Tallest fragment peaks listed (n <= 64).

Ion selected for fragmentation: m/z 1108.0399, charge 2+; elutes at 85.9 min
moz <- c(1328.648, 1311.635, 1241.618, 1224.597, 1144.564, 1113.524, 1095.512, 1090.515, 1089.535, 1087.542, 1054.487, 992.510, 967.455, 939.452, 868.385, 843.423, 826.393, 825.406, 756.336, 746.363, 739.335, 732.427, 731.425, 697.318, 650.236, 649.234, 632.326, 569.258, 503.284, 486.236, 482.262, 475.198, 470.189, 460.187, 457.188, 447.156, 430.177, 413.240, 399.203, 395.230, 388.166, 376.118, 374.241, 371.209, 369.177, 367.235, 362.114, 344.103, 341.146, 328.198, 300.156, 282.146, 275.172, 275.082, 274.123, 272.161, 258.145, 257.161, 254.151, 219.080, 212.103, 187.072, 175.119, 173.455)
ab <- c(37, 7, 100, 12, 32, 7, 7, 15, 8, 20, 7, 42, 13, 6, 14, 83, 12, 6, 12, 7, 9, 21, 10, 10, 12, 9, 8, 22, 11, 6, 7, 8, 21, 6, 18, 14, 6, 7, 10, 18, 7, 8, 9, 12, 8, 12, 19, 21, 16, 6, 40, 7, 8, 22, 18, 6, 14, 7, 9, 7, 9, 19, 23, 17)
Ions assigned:
- y11, 1241.618
- y7, 843.423
- b3, 300.156
- y12, 1328.648
- y10, 1144.564
- internal PNEEV, 569.258
- internal C(+57.02)N, 275.082
- internal PNEE, 470.189
- internal C(+57.02)NS-H2O, 344.103
- y9, 1087.542
- b2, 187.072
- internal C(+57.02)NS, 362.114
- internal IC(+57.02), 274.123
- b4-H2O, 395.230
- internal PNE, 341.146
- y2-NH3, 258.145
- y7-NH3, 826.393
- b7-H2O, 756.336
- y11-NH3, 1224.597
- y4, 503.284
- internal PGPF, 399.203
- internal PNEEVQ, 697.318
- y3, 374.241
- internal PN, 212.103
- internal IC(+57.02)NS, 475.198
- y5, 632.326
- y2, 275.172
- b4, 413.240
- internal IC(+57.02)N, 388.166
- y6, 746.363
- y12-NH3, 1311.635
- y2-H2O, 257.161
- b10-NH3, 1054.487
- b3-H2O, 282.146
- a3, 272.161
- y7-H2O, 825.406
Putative peptide: EGIIC(+57.02)NSISPGPFPNEEVQK (99%)
Modifications: carbamidomethylation on C5
Molecular formula: C96H151N25O33S
Backbone bonds with an ion: 13 of 19
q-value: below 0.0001
Neutral mass: 2214.065 Da
Order taken from the database: E1-G2, C5-I8, P12-F13, Q19-K20

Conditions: Species: Fusobacterium nucleatum subsp. nucleatum ATCC 23726. Sample conditions: strain: ATCC 23726; material: cells; genome: NZ_CP028109.1. The proteins had been digested by trypsin. The fragmentation method was HCD, and the measurements were made on Orbitrap Fusion.